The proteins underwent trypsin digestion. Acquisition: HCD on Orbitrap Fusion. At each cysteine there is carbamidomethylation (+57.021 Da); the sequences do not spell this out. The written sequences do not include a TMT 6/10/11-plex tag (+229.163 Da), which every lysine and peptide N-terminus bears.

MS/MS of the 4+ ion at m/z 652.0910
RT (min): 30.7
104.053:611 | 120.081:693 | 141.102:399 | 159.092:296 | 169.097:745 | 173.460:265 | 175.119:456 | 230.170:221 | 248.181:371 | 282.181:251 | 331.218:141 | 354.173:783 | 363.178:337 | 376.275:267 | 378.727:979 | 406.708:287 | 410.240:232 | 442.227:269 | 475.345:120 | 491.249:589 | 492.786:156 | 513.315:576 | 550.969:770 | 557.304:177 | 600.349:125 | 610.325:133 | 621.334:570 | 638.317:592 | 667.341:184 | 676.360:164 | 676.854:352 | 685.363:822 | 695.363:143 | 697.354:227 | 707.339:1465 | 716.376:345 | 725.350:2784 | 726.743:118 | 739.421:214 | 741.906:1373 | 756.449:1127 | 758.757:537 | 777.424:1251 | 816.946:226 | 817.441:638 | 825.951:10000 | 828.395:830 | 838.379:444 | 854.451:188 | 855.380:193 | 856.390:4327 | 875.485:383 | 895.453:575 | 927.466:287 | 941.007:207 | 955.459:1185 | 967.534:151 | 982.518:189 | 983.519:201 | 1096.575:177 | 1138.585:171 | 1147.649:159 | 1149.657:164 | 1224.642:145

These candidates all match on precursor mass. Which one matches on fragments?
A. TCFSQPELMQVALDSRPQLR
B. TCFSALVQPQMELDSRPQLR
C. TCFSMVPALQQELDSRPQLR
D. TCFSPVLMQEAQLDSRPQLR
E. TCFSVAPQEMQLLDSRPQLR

The peptide is TCFSMVPALQQELDSRPQLR (C).

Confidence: 99%
Ion assignments: 104.053 -> imm. M | 120.081 -> imm. F | 141.102 -> int(PA-CO) | 169.097 -> int(PA) | 175.119 -> y_1 | 230.170 -> whole tag | 282.181 -> int(PAL) | 331.218 -> b_1 | 378.727 -> y_6²⁺ | 410.240 -> int(PALQ) | 491.249 -> b_2 | 492.786 -> y_8²⁺ | 513.315 -> y_4 | 550.969 -> y_14³⁺ | 557.304 -> y_9²⁺ | 610.325 -> a_3 | 621.334 -> y_10²⁺ | 638.317 -> b_3 | 667.341 -> int(PALQQE) | 676.360 -> y_11-H2O²⁺ | 676.854 -> y_11-NH3²⁺ | 685.363 -> y_11²⁺ | 697.354 -> a_4 | 707.339 -> b_4-H2O | 725.350 -> b_4 | 739.421 -> y_6-NH3 | 741.906 -> y_12²⁺ | 756.449 -> y_6 | 777.424 -> y_13²⁺ | 816.946 -> y_14-H2O²⁺ | 817.441 -> y_14-NH3²⁺ | 825.951 -> y_14²⁺ | 828.395 -> a_5 | 838.379 -> b_5-H2O | 854.451 -> y_7-NH3 | 856.390 -> b_5 | 875.485 -> y_15²⁺ | 927.466 -> a_6 | 941.007 -> y_16²⁺ | 955.459 -> b_6 | 967.534 -> y_8-NH3 | 1096.575 -> y_9-NH3 | 1224.642 -> y_10-NH3